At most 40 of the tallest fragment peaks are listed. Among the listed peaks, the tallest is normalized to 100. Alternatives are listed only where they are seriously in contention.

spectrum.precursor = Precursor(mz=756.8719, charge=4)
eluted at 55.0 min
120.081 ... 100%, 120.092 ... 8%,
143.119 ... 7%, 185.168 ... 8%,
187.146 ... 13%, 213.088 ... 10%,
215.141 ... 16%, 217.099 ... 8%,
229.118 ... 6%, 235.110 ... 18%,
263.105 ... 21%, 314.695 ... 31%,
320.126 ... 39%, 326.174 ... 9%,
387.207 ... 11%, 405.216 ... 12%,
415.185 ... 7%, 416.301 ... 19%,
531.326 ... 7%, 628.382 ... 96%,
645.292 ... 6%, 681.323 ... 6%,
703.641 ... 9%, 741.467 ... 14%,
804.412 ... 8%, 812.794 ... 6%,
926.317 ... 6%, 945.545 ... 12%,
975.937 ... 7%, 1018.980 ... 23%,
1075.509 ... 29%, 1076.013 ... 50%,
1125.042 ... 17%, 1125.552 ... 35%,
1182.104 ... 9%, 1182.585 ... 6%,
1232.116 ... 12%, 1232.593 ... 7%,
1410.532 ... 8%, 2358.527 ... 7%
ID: FDGLETLVLDEADHMFDMGFLPDIKR (confidence 90%)
Monoisotopic mass: 3023.4409 Da; Share of listed intensity explained: 80%; Cleavages seen: 10 of 25; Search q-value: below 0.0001; Source protein: DEAD-box ATP-dependent RNA helicase RhpA (C3Y92_01245, A0A4P6HG71); Location: 144-169; Observed mass: 3023.458 Da; Order not fixed by the main ion series: F1-D2, L4-E5, T6-L7, D10-F20, I24-R26
Peaks accounted for:
120.081: imm(F)
187.146: internal TL-CO
213.088: internal PD
215.141: internal TL
229.118: internal LD
235.110: a2
263.105: b2
314.695: y5++
320.126: b3
326.174: internal LPD
415.185: internal DGLE
416.301: y3
531.326: y4
628.382: y5
645.292: b6-H2O
741.467: y6
1018.980: y17++
1075.509: y18++
1076.013: y18++ isotope
1125.042: y19++
1125.552: y19++ isotope
1232.116: y21++

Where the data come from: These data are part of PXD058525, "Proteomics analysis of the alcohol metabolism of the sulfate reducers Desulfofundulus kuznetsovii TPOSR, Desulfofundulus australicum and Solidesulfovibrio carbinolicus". Sample conditions: material: cells; genotype: wild type; treatment: electron donor: ethanol; dose: 20 mM; medium: sulfate basal medium with cobalt and vitamin B12; time: mid-exponential phase. Proteins were subjected to digestion with trypsin. Measured on Orbitrap Exploris 480 (HCD).